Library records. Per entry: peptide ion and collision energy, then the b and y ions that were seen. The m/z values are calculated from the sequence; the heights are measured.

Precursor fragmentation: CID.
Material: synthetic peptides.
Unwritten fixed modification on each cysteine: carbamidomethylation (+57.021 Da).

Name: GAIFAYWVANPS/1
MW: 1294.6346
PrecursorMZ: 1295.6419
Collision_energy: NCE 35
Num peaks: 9
623.319 4 b6
673.330 3 y6
809.398 16 b7
836.394 1 y7
907.431 3 y8
908.466 41 b8
979.504 40 b9
1093.547 100 b10
1190.599 15 b11

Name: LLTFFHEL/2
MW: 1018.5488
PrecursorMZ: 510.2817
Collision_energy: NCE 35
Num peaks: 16
227.175 2 b2
261.145 3 y2
328.223 45 b3
380.213 2 b6^2+
397.198 9 y6^2+
398.203 13 y3
444.734 54 b7^2+
453.740 3 y7^2+
475.292 24 b4
545.272 46 y4
622.360 7 b5
692.340 100 y5
759.419 6 b6
793.388 3 y6
888.461 16 b7
906.472 1 y7

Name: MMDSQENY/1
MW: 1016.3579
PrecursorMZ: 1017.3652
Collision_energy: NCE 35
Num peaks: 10
378.115 10 b3
425.167 3 y3
465.147 6 b4
553.225 13 y4
593.206 44 b5
640.257 7 y5
722.248 86 b6
755.284 16 y6
836.291 100 b7
886.325 4 y7

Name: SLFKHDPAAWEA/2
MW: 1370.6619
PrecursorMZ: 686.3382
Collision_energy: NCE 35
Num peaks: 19
201.123 3 b2
348.192 2 b3
405.177 7 y3
476.287 3 b4
484.253 5 b9^2+
512.746 3 y9^2+
577.293 62 b10^2+
586.280 13 y10^2+
613.346 2 b5
641.814 100 b11^2+
644.304 36 y6
728.373 44 b6
759.331 2 y7
825.425 1 b7
896.462 16 b8
967.500 33 b9
1024.485 4 y9
1153.579 9 b10
1171.553 3 y10

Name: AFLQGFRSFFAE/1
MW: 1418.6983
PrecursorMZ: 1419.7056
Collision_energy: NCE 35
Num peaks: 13
460.255 3 b4
517.277 3 b5
664.345 7 b6
756.367 10 y6
820.446 51 b7
903.436 10 y7
907.478 22 b8
960.457 28 y8
1054.547 17 b9
1088.516 9 y9
1201.600 52 y10
1272.652 100 b11
1348.668 7 y11

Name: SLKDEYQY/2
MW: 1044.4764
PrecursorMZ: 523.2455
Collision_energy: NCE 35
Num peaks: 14
182.081 37 y1
201.123 9 b2
310.140 9 y2
329.218 3 b3
368.679 2 b6^2+
423.187 2 y6^2+
432.709 51 b7^2+
444.245 2 b4
473.203 8 y3
573.288 10 b5
717.273 6 y5
736.351 24 b6
845.368 27 y6
864.410 100 b7

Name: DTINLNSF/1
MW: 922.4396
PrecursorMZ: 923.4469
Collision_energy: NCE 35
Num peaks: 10
330.166 2 b3
367.161 3 y3
444.209 18 b4
480.245 4 y4
557.293 74 b5
594.288 22 y5
671.336 45 b6
707.372 10 y6
758.368 100 b7
808.420 2 y7

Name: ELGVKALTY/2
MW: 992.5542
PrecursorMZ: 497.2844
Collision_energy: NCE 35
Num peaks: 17
182.081 100 y1
243.134 15 b2
283.129 68 y2
298.176 20 y5^2+
300.155 2 b3
376.221 7 y7^2+
396.213 8 y3
399.224 8 b4
406.747 32 b8^2+
432.763 5 y8^2+
467.250 12 y4
595.345 95 y5
598.356 3 b6
694.413 22 y6
711.440 10 b7
751.435 45 y7
812.488 53 b8

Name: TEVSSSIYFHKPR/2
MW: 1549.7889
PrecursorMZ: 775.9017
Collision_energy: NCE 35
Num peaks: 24
231.098 11 b2
272.172 39 y2
330.166 11 b3
400.267 44 y3
417.198 6 b4
524.290 11 y8^2+
537.326 56 y4
567.806 17 y9^2+
576.272 11 b10^2+
611.322 44 y10^2+
660.857 100 y11^2+
684.394 56 y5
688.846 6 b12^2+
725.378 11 y12^2+
847.457 94 y6
867.409 6 b8
960.541 33 y7
1014.478 22 b9
1047.573 39 y8
1134.605 28 y9
1151.537 28 b10
1221.637 33 y10
1279.632 50 b11
1320.706 17 y11